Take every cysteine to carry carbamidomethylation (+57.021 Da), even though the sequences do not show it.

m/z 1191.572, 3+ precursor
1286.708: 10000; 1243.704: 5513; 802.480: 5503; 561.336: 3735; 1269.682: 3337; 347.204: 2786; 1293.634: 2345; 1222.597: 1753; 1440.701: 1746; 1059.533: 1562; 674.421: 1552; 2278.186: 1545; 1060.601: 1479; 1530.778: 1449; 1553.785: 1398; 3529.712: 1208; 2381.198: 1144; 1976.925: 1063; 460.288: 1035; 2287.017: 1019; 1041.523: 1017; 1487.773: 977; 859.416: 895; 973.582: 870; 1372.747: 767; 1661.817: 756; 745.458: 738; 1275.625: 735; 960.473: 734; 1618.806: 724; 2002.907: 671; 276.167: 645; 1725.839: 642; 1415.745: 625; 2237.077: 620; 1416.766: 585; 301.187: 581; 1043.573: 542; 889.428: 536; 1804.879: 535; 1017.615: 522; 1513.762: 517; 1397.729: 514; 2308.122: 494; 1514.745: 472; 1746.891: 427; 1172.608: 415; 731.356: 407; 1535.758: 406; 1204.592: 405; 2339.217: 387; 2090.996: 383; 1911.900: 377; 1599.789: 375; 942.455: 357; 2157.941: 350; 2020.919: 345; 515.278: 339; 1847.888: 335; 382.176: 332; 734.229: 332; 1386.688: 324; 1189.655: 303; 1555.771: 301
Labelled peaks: 276.167 (y2 +TR) | 347.204 (y3 +A) | 460.288 (y4 +I) | 561.336 (y5 +T) | 674.421 (y6 +I) | 745.458 (y7 +A) | 802.480 (y8 +G) | 973.582 (y9 +K[Carbamyl]) | 1189.655 (y11 +ES) | 1286.708 (y12 +P) | 1415.745 (y13 +E) | 1530.778 (y14 +D) | 1661.817 (y15 +M) | 1847.888 (y17 +GE) | 515.278 (b5) | 731.356 (b7 +SE) | 859.416 (b8 +Q) | 960.473 (b9 +T) | 1059.533 (b10 +V) | 1222.597 (b11 +Y) | 1293.634 (b12 +A) | 1440.701 (b13 +F) | 1553.785 (b14 +L) | 1725.839 (b16 +GD) | 1911.900 (b18 +GE) | 2287.017 (b21 +MDE) | 1269.682 (y12-17) | 1397.729 (y13-18) | 1513.762 (y14-17) | 2002.907 (y19-17) | 942.455 (b9-18) | 1041.523 (b10-18) | 1204.592 (b11-18) | 1275.625 (b12-18) | 382.176 (YAF internal)
Call: GLKDTSEQTVYAFLGDGEMDEPESK[Carbamyl]GAITIATR
Match confidence: fairly high
Mods: carbamylation on K25
Calculated mass: 3571.6988 Da
Cleavages seen: 23 of 32
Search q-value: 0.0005
Observed mass: 3571.694 Da
Residues the ladder does not order: G1-T5, S6-E7, G15-D16, G17-E18, E23-S24, T32-R33

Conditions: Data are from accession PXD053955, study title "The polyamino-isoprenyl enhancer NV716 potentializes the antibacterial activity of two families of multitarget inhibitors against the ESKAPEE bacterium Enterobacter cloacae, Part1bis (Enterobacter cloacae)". Sample origin: Enterobacter cloacae. enzyme=trypsin. Recorded on Q Exactive Plus. Fragment peaks have been charge-reduced to 1+ wherever their charge could be determined.